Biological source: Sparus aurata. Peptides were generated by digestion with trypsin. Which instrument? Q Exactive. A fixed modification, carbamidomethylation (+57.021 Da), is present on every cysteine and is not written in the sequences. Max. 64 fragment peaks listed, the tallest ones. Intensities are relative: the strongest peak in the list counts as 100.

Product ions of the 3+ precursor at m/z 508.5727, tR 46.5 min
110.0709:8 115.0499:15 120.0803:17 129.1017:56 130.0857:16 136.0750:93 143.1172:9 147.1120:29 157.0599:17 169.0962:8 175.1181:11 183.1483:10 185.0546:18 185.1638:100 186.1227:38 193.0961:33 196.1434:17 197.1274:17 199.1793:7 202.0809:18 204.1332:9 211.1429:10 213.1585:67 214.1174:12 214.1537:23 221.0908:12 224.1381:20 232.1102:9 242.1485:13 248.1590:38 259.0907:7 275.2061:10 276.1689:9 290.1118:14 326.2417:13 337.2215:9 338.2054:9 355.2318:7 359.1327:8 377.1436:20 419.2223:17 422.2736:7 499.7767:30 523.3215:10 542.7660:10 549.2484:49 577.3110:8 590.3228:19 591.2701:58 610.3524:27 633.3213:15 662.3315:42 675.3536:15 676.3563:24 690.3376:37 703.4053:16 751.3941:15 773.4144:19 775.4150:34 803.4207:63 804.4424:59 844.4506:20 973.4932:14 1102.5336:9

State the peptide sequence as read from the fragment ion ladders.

The precursor, m/z 508.5727 with charge state 3+, has neutral mass 1522.696 Da.

y ions, from the C-terminus, starting at water plus a proton (19.018):
y1 147.1120: +128.0942 = K
y2 275.2061: +128.0941 = K
y3 422.2736: +147.0675 = F
y4 523.3215: +101.0479 = T
y5 610.3524: +87.0309 = S
y6 773.4144: +163.0620 = Y
y7 844.4506: +71.0362 = A
y8 973.4932: +129.0426 = E
y9 1102.5336: +129.0404 = E
Remaining mass between the last y ion and MH+: 421.17 = a stretch of undetermined residues

The steps fix (421.17 Da)EEAYSTFKK, where a mass stands for residues that they leave open.

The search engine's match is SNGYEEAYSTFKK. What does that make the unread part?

The gap of 421.17 is SNGY, calculated 421.160.
The peptide's calculated mass is 1522.694 Da.

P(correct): 99%
Interpreted peaks:
m/z 120.0803: F immonium
m/z 129.1017: y1-H2O
m/z 130.0857: y1-NH3
m/z 136.0750: Y immonium
m/z 147.1120: y1
m/z 185.0546: b2-NH3
m/z 202.0809: b2
m/z 275.2061: y2
m/z 422.2736: y3
m/z 523.3215: y4
m/z 542.7660: y9-H2O 2+
m/z 610.3524: y5
m/z 773.4144: y6
m/z 844.4506: y7
m/z 973.4932: y8
m/z 1102.5336: y9
Probable second peptide in the scan: QLILGEDTK, charge 2, m/z 508.78; its peaks: b2 242.1485, y2 248.1590, b3 355.2318, y5 549.2484, y6 662.3315, y7 775.4150